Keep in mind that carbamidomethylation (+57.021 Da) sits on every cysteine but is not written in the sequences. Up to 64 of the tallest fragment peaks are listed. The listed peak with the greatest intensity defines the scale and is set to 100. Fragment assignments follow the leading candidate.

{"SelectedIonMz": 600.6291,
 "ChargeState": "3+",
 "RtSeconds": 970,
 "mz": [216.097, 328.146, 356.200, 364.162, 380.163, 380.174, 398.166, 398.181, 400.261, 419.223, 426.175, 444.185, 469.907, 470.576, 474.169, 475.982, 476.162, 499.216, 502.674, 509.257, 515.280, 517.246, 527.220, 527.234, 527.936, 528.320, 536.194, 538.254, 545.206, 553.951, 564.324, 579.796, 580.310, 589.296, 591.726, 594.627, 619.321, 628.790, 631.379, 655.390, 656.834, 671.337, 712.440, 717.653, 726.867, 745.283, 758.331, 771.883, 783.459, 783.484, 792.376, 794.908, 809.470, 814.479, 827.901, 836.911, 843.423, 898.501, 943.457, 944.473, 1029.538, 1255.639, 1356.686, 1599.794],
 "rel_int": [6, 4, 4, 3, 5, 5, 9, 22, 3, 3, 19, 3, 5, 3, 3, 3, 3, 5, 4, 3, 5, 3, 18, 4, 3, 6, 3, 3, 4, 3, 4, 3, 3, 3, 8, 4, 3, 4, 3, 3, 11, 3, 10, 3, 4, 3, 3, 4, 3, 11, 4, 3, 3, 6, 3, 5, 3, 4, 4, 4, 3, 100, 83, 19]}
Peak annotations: 400.26 y3, 528.32 y4, 712.44 y6, 783.48 y7, 898.50 y8, 1029.54 y9, 515.28 y9^2, 579.80 y10^2, 1255.64 y11, 1356.69 y12, 771.88 y13^2, 1599.79 y14, 444.19 b4, 619.32 y11-18^2, 426.18 b4-18, 527.22 b5-18, 594.63 parent-18^3, 328.15 int. TPE, 356.20 int. AQR
Proposed peptide: EAGWTPEMDALAQRPK
Assignment confidence: 0.99
Modified residues: none
Precursor mass error: -1.0 ppm
Bonds covered: 11 of 15
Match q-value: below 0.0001
Source protein: Histone acetyltransferase GCN5 (GCN5, Q03330)
Position in protein: 313-328
Neutral mass: 1798.865 Da

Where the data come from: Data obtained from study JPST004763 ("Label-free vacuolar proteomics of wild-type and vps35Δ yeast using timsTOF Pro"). In terms of species, the sample is from Saccharomyces cerevisiae. Conditions of this sample: strain: BY4741; material: isolated vacuoles; genotype: vps35 deletion; time: stationary phase. Protease: trypsin. Spectra from timsTOF Pro.